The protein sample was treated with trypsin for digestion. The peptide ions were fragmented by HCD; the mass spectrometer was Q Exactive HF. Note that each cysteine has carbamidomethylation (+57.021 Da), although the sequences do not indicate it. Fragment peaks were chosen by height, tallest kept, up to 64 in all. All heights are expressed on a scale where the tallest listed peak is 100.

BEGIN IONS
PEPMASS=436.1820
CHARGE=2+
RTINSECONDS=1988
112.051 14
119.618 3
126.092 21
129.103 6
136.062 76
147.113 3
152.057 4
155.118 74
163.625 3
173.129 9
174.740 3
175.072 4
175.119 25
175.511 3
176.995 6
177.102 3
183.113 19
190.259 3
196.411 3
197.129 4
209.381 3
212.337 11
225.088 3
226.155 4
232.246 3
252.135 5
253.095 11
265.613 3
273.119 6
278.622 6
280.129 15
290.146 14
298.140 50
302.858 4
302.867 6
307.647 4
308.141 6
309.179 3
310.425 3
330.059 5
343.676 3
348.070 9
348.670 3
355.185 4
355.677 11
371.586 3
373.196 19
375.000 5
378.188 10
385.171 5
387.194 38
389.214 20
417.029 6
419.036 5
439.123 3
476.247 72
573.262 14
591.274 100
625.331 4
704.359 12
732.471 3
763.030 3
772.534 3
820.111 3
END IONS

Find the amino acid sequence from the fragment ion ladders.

At charge 2+, a precursor m/z of 436.1820 gives a neutral mass of 870.349 Da.

y series, reading in from the C-terminus, initial value water plus a proton (19.018):
y1 175.119: +156.101 = R
y2 290.146: +115.027 = D
y3 389.214: +99.068 = V
y4 476.247: +87.033 = S
y5 591.274: +115.027 = D
y6 704.359: +113.085 = L/I
The last y ion falls 167.00 short of MH+, which corresponds to S(+79.97)

Assigned peptide S(ph)LDSVDR, theoretical mass 870.348 Da. The mass differences alone cannot distinguish L from I.

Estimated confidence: 0.99
Fragment annotation: 175.119 = y(1)+; 183.113 = b(2)-H3PO4+; 253.095 = a(2)+; 273.119 = y(2)-NH3+; 290.146 = y(2)+; 298.140 = b(3)-H3PO4+; 343.676 = y(6)-H2O++; 385.171 = b(4)-H3PO4+; 387.194 = p-H3PO4++; 389.214 = y(3)+; 476.247 = y(4)+; 573.262 = y(5)-H2O+; 591.274 = y(5)+; 704.359 = y(6)+